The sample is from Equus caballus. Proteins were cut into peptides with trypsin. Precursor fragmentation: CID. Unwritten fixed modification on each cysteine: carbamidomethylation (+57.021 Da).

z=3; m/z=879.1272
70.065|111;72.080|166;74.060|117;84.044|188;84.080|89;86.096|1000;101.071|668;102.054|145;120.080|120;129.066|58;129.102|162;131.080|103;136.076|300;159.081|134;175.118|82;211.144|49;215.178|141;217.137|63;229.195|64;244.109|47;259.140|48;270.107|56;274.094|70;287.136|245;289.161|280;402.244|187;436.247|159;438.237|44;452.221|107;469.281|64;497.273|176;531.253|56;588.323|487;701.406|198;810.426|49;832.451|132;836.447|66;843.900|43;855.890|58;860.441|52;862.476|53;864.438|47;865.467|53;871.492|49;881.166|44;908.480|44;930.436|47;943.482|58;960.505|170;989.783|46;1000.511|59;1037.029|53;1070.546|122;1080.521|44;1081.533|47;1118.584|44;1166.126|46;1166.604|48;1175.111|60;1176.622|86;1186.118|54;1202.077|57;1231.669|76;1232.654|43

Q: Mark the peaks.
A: y1 +R at 175.118, y2 +N at 289.161, y3 +I at 402.244, y4 +W at 588.323, y5 +I at 701.406, y6 +M at 832.451, y7 +Q at 960.505, y19(2+) at 1175.111, b3 +SAQ at 287.136, b5 +PL at 497.273, b8 +PEI at 836.447, y7-NH3 at 943.482, y19-NH3(2+) at 1166.604, b3-NH3 at 270.107, a2 at 131.080, a3 at 259.140, internal PL at 211.144, Imm-P at 70.065, Imm-T at 74.060, Imm-E-H2O at 84.044, Imm-L/I at 86.096, Imm-Q at 101.071, Imm-E at 102.054, Imm-Y at 136.076

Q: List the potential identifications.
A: SAQPLPEIYYIEGTLQMIWINR
Match probability: 99%

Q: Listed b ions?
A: b3, b5 and b8.

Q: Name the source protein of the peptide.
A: Zona pellucida binding protein (ZPBP, A0A3Q2GWC0), residues 412 to 433.

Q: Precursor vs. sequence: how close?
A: The deviation from the calculated m/z of 879.1245 is +3.1 ppm.

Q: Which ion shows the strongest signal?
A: mz=86.096; ion=Imm-L/I; description=the immonium ion of leucine or isoleucine